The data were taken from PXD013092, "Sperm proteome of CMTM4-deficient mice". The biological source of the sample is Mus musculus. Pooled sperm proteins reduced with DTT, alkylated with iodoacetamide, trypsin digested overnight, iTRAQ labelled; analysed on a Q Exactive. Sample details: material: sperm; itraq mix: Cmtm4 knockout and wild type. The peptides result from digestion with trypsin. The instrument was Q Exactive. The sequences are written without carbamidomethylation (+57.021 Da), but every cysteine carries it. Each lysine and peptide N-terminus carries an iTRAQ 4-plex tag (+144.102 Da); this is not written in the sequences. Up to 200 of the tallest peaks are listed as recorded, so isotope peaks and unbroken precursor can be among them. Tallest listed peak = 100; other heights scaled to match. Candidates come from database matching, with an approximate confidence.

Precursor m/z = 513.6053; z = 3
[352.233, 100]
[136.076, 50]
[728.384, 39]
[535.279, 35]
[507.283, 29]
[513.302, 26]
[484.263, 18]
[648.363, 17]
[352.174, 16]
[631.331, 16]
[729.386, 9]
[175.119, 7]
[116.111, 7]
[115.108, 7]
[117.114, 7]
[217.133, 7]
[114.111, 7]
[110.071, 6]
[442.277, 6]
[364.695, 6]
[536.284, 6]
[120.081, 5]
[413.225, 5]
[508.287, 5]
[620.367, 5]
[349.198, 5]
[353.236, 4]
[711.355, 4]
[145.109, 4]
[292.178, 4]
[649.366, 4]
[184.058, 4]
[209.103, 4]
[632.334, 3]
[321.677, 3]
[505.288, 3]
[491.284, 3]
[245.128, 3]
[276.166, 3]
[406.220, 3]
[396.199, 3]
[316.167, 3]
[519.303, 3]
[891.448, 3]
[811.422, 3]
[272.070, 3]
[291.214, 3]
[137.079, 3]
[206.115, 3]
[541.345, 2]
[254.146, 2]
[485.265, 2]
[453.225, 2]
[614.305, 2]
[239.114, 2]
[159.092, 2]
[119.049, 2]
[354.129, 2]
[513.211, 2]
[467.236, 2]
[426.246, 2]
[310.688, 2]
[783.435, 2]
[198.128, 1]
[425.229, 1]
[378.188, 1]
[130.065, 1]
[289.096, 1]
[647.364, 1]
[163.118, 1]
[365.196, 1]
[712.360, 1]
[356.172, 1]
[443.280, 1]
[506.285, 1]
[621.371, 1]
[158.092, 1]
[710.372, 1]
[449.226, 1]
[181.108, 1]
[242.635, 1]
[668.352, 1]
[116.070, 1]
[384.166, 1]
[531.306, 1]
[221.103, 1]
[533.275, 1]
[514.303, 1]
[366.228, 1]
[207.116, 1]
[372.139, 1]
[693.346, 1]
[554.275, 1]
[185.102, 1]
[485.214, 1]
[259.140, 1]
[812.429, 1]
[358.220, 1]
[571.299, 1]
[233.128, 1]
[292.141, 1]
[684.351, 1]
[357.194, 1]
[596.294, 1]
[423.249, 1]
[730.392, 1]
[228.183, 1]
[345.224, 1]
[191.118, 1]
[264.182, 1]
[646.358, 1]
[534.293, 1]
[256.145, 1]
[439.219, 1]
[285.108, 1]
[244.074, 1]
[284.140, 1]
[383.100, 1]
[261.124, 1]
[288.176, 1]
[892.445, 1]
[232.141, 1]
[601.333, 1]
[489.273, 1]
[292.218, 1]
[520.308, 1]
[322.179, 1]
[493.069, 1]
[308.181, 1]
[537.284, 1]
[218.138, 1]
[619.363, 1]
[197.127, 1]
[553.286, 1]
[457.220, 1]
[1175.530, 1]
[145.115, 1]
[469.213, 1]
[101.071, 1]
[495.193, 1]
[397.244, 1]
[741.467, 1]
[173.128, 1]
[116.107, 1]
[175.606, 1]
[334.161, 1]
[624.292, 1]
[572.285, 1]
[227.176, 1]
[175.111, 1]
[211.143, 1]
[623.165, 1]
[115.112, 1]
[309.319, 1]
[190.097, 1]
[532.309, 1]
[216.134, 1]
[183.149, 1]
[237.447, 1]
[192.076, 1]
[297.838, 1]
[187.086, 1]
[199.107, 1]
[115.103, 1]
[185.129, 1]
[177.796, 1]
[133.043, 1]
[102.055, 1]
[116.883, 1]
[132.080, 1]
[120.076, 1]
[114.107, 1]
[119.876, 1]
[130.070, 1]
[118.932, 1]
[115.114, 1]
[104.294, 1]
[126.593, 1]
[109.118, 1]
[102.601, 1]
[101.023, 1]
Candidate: FGWIYPFAHTR (almost certain, 99%)
Molecular formula: C74[13C]3H103N18[15N]O15
Intensity explained: 59%
Backbone bonds with an ion: 10 of 10
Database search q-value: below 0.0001
Organism: Mus musculus
Residues whose order the peaks leave open: none
Annotated peaks: 175.12 -> y1+; 276.17 -> y2+; 413.23 -> y3+; 484.26 -> y4+; 242.64 -> y4++; 631.33 -> y5+; 316.17 -> y5++; 728.38 -> y6+; 364.70 -> y6++; 891.45 -> y7+; 292.18 -> b1+; 349.20 -> b2+; 535.28 -> b3+; 648.36 -> b4+; 811.42 -> b5+; 158.09 -> y1-NH3+; 259.14 -> y2-NH3+; 396.20 -> y3-NH3+; 467.24 -> y4-NH3+; 614.31 -> y5-NH3+; 710.37 -> y6-H2O+; 711.36 -> y6-NH3+; 264.18 -> a1+; 507.28 -> a3+; 620.37 -> a4+; 783.44 -> a5+; 181.11 -> AH-CO internal; 209.10 -> AH internal; 217.13 -> PF-CO internal; 221.10 -> HT-H2O internal; 233.13 -> YP-CO internal; 239.11 -> HT internal; 245.13 -> PF internal; 261.12 -> YP internal; 356.17 -> FAH internal; 357.19 -> GWI internal; 453.23 -> PFAH internal; 457.22 -> FAHT internal; 554.28 -> PFAHT internal; 110.07 -> imm(H); 120.08 -> imm(F); 136.08 -> imm(Y); 159.09 -> imm(W); 145.11 -> whole tag; 114.11 -> reporter; 114.11 -> reporter; 115.10 -> reporter; 115.11 -> reporter; 115.11 -> reporter; 115.11 -> reporter; 116.11 -> reporter; 116.11 -> reporter; 117.11 -> reporter; 137.08 -> imm(Y) iso1; 218.14 -> PF-CO internal iso1; 365.20 -> y6++ iso1; 485.27 -> y4+ iso1; 508.29 -> a3+ iso1; 536.28 -> b3+ iso1; 537.28 -> b3+ iso2; 621.37 -> a4+ iso1; 632.33 -> y5+ iso1; 649.37 -> b4+ iso1; 712.36 -> y6-NH3+ iso1; 729.39 -> y6+ iso1; 730.39 -> y6+ iso2; 812.43 -> b5+ iso1; 892.45 -> y7+ iso1